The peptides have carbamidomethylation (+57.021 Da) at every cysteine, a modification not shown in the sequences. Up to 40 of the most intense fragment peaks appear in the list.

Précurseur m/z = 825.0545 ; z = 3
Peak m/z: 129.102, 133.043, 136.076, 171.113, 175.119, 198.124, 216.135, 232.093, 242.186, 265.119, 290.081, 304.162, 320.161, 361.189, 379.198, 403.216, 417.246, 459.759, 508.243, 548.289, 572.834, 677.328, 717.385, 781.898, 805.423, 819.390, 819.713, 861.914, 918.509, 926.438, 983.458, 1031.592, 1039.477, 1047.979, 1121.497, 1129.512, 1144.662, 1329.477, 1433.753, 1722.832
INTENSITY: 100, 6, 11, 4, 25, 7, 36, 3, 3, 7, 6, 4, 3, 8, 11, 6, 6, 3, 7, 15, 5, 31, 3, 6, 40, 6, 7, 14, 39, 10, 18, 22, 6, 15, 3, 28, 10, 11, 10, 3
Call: SKYENECECQ[+0.9840]LLLKEMLER, probability 99%
Elemental formula: C103H169N27O37S3
Theoretical neutral mass: 2472.1335 Da
Matched intensity: 73%
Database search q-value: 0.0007
Marked peaks: y1 175.119, y2 304.162, y3 417.246, y4 548.289, y5 677.328, y6 805.423, y6 2+ 403.216, y7 918.509, y7 2+ 459.759, y8 1031.592, y11 1433.753, y11 2+ 717.385, y12 2+ 781.898, y13 1722.832, y13 2+ 861.914, y14 2+ 926.438, y15 2+ 983.458, y16 2+ 1047.979, y17 2+ 1129.512, b2 216.135, b3 379.198, b4 508.243, b10 1329.477, y16-NH3 2+ 1039.477, b2-H2O 198.124, b3-H2O 361.189, LK internal 242.186, EC internal 290.081, immonium C(cam) 133.043, immonium Y 136.076

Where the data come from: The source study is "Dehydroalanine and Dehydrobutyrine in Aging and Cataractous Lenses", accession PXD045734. Sample: Homo sapiens. Cleavage enzyme: trypsin. Instrument: Q Exactive, HCD.